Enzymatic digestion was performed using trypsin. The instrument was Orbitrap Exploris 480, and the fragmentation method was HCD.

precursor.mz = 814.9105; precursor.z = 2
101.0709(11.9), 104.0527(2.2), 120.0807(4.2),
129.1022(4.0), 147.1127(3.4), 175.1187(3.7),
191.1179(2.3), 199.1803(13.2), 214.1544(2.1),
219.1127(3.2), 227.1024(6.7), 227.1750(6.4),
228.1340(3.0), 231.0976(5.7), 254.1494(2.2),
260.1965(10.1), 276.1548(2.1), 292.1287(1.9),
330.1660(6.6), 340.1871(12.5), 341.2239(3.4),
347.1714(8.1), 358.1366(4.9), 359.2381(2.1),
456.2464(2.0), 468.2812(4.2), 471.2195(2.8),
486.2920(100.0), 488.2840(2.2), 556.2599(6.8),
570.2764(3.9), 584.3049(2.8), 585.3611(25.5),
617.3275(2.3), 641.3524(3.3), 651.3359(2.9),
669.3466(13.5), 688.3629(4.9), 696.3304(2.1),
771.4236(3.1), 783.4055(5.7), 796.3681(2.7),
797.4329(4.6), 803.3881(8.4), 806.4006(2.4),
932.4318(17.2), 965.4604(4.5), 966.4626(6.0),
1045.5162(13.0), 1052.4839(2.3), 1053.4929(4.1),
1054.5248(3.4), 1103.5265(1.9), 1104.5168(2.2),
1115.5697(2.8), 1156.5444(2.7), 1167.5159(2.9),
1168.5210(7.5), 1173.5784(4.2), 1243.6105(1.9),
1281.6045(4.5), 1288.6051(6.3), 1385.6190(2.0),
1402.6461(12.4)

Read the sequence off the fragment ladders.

The neutral mass calculated from the precursor m/z 814.9105 and charge 2+ is 1627.806 Da.

With water plus a proton (19.018) as the starting point, the y ladder from the C-terminus reads:
y1 175.1187: +156.1009 = R
y3 359.2381: +184.1194 = possibly A + L/I
y4 488.2840: +129.0459 = E
y5 617.3275: +129.0435 = E
y6 688.3629: +71.0354 = A
y7 803.3881: +115.0252 = D
y8 932.4318: +129.0437 = E
y9 1045.5162: +113.0844 = L/I
y10 1173.5784: +128.0622 = Q
y11 1288.6051: +115.0267 = D
y12 1402.6461: +114.0410 = N
Going from the last y ion to the whole peptide (MH+): 226.17 = a gap consistent with L/I + L/I

The b-ion series, read from the N-terminus, with a start of 1.007 (one proton):
b2 227.1750: +226.1677 = a gap consistent with L/I + L/I
b4 456.2464: +229.0714 = possibly D + N
b5 584.3049: +128.0585 = Q

Combined: (226.1677 Da)NDQLEDAEE(184.1194 Da)R. These steps give only the mass of each gap. Read L as L or I.

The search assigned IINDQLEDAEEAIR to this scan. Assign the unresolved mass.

- II: calculated 226.168, observed 226.1677
- AI: calculated 184.121, observed 184.1194
The peptide's calculated mass is 1627.805 Da.

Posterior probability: 0.99
Peak assignments:
101.0709 → immonium Q
175.1187 → y1
199.1803 → a2
227.1750 → b2
358.1366 → internal NDQ
359.2381 → y3
456.2464 → b4
471.2195 → internal INDQ
488.2840 → y4
584.3049 → b5
617.3275 → y5
688.3629 → y6
803.3881 → y7
806.4006 → p-NH3++
932.4318 → y8
1045.5162 → y9
1156.5444 → y10-NH3
1173.5784 → y10
1288.6051 → y11
1385.6190 → y12-NH3
1402.6461 → y12